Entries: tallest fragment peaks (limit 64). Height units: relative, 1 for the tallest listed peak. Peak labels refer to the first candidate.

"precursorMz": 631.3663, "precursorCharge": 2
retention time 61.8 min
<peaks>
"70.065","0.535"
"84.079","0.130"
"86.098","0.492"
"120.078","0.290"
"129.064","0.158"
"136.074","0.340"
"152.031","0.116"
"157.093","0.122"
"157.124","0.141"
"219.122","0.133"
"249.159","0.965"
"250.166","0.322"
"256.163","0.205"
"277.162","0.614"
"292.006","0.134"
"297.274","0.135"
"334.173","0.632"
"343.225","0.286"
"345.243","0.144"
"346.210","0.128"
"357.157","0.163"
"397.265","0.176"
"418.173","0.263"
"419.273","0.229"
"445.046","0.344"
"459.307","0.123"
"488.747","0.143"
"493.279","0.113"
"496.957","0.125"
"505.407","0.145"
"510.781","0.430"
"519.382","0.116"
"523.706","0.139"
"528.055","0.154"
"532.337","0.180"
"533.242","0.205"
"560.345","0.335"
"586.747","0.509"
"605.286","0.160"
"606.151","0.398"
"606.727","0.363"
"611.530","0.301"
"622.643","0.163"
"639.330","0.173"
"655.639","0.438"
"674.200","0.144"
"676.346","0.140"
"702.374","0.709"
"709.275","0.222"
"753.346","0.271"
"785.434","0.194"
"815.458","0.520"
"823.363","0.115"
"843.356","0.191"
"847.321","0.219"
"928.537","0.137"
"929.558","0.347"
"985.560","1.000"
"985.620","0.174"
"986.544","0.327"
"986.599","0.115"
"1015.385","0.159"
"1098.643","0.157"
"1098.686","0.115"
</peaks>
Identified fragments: y3 +VVK 345.24 | y6 +NDQ 702.37 | y7 +L 815.46 | y8 +L 928.54 | y9 +G 985.56 | y9++ 493.28 | y10 +L 1098.64 | b3 +YLG 334.17 | b5 +LL 560.35 | a2 249.16 | Imm-K-NH3 84.08 | Imm-L/I 86.10 | Imm-Y 136.07
Sequence: YLGLLNDQVVK, 0.99
Mods: none
Formula: C58H96N14O17
Theoretical neutral mass: 1260.7078 Da
Error: +8.1 ppm
Bond coverage: 6 of 10
Precursor neutral mass: 1260.718 Da
Order not shown by the fragments: N6-Q8, V9-K11

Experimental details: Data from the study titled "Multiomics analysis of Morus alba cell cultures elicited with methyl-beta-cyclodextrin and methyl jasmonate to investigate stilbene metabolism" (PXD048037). The sample was sourced from Morus alba. Experimental condition: material: suspension culture cells; extract: total protein, phenol extraction, tryptic digest; treatment: control (unelicited); time: 24 h. The protease here was trypsin. MS2 spectra: CID, acquired on 6550 iFunnel Q-TOF LC/MS.